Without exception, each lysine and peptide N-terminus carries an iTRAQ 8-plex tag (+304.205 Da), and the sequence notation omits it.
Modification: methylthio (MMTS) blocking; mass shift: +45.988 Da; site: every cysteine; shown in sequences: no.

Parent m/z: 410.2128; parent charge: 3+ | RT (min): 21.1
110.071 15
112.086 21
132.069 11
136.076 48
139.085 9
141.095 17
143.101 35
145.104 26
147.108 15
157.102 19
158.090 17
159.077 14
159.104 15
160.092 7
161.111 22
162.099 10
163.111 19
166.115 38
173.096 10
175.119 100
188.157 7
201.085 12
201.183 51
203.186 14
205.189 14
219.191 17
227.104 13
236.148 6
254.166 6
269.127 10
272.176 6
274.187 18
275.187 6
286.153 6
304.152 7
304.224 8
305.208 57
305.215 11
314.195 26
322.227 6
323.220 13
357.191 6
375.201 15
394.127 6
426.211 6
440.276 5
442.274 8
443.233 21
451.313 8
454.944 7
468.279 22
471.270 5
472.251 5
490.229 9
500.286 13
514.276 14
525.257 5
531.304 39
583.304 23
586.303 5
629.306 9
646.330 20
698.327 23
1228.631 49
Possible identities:
1. YDDAERR, probability 98%
PTMs: only the fixed ones
Elemental formula: C44[13C]7H81N16[15N]O18
Theoretical neutral mass: 1227.6151 Da
Explained intensity: 45%
Bond coverage: 5 of 6
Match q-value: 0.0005
Taxon: Homo sapiens
Order taken from the database: A4-E5
Fragment assignments:
y1: 175.119
p: 1228.631
imm(Y): 136.076
y4: 531.304
y2^2+: 166.115
y2-NH3: 314.195
b3: 698.327
b2: 583.304
b1: 468.279
y3-NH3: 443.233
imm(R-NH3): 112.086
y5: 646.330
y1-NH3: 158.090
y4-NH3: 514.276
tag ion: 305.215
y5-NH3: 629.306
int(AER): 357.191
a1: 440.276

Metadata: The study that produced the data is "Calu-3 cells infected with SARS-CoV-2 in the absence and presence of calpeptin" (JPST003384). Sample from Homo sapiens. The sample: strain: Calu-3; material: cells. Cleaved with trypsin. These spectra were measured on TripleTOF 5600.